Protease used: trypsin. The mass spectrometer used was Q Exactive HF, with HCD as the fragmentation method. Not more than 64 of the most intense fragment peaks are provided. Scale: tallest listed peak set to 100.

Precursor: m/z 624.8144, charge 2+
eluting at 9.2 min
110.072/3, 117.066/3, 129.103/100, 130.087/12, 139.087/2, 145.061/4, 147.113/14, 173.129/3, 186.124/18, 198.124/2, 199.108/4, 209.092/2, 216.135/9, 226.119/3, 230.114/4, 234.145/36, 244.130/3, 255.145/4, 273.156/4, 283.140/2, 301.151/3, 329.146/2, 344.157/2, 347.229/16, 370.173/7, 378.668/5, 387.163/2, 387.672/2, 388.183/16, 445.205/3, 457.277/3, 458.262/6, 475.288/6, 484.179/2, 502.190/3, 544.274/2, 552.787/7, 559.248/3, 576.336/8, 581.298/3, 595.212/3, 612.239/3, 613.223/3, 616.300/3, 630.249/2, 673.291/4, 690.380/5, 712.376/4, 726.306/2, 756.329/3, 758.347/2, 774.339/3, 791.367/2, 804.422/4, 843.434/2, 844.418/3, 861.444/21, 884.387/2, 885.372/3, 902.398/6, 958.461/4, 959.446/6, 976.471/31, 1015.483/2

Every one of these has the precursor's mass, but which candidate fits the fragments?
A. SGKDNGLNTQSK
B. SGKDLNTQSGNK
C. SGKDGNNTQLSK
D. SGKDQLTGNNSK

C = SGKDGNNTQLSK. Matched ions (b and y): 12 for A, 9 for B, 21 for C and 10 for D.

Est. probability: 0.99
Peak labels: 117.066: a2 | 129.103: y1-H2O | 130.087: y1-NH3 | 145.061: b2 | 147.113: y1 | 186.124: int(GK) | 216.135: y2-H2O | 230.114: int(TQ) | 234.145: y2 | 244.130: int(KD) | 255.145: b3-H2O | 273.156: b3 | 301.151: int(GKD) | 344.157: int(NTQ) | 347.229: y3 | 370.173: b4-H2O | 378.668: b8-H2O(2+) | 387.163: int(GNNT) | 387.672: b8(2+) | 388.183: b4 | 445.205: b5 | 457.277: y4-H2O | 458.262: y4-NH3 | 475.288: y4 | 544.274: y10-NH3(2+) | 552.787: y10(2+) | 559.248: b6 | 576.336: y5 | 581.298: y11(2+) | 616.300: precursor-NH3(2+) | 673.291: b7 | 690.380: y6 | 756.329: b8-H2O | 774.339: b8 | 804.422: y7 | 843.434: y8-H2O | 844.418: y8-NH3 | 861.444: y8 | 884.387: b9-H2O | 885.372: b9-NH3 | 902.398: b9 | 958.461: y9-H2O | 959.446: y9-NH3 | 976.471: y9 | 1015.483: b10